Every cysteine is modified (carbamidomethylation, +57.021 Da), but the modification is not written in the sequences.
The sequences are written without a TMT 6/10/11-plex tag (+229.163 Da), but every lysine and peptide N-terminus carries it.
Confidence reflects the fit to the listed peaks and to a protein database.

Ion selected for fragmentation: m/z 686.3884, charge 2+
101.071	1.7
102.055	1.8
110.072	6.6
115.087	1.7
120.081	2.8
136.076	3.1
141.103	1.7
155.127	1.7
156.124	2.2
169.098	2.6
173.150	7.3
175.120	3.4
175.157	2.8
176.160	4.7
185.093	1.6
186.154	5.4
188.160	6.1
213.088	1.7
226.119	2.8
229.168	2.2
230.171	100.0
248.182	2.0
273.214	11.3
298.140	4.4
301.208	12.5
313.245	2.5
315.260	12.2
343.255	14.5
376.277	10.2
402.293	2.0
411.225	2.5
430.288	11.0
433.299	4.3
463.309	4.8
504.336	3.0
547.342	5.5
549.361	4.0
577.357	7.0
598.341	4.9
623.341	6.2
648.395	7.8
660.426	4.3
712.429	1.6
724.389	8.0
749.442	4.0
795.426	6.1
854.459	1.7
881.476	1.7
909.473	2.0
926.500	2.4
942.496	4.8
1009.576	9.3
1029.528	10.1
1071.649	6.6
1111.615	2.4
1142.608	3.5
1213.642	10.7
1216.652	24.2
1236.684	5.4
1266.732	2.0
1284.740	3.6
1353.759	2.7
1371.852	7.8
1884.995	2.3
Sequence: LSFATCKS (confident, 99%)
Chemical formula: C55[13C]8H104N12[15N]2O17S
Monoisotopic mass: 1370.7634 Da
Backbone bonds with an ion: 7 of 7
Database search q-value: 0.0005
Protein: Protein Mis18-alpha (MIS18A, Q9NYP9)
Species: Homo sapiens
Observed mass: 1370.762 Da
Residues whose order the peaks leave open: none
Ions assigned:
120.081  Imm-F
230.171  tag ion
315.260  a1
343.255  b1
402.293  a2
430.288  b2
463.309  y2
549.361  a3
577.357  b3
623.341  y3
648.395  b4
724.389  y4
749.442  b5
795.426  y5
881.476  a6
909.473  b6
942.496  y6
1029.528  y7
1266.732  b7

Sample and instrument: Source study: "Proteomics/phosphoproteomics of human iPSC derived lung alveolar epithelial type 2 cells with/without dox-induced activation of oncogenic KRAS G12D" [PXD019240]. Organism(s): Homo sapiens. The sample: strain: iPSC line with NKX2-1 GFP and SFTPC tdTomato reporters; material: iPSC-derived alveolar epithelial type 2 cells; genotype: doxycycline-inducible KRAS G12D in AAVS1; extract: whole proteome; tmt mix: doxycycline vs vehicle. Digestion of the proteins employed trypsin. The measurements were made on Q Exactive HF-X. Peaks come from MaxQuant's processed lists, in which most multiply charged fragments are given as 1+.